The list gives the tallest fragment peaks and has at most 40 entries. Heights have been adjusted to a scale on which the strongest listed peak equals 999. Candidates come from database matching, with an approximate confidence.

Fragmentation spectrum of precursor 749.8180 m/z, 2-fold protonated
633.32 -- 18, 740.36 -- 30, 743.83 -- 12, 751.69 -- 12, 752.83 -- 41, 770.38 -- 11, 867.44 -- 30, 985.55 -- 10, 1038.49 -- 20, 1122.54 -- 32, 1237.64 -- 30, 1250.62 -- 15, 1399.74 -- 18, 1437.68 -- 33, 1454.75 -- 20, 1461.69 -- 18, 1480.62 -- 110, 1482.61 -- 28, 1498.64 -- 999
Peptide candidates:
* C(+39.99)TSEGNPHELESR (35%)
Observed mass: 1497.621 Da
Fragment matches:
633.32 → y5+
770.38 → y6+ +H
867.44 → y7+ +P
1038.49 → y9+ +GN

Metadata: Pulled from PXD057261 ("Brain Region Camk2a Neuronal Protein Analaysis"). The sample comes from Mus musculus. Recorded for this sample: extract: BONCAT-labelled protein enrichment (DBCO beads). Cleavage enzyme: trypsin. Which instrument? timsTOF Pro.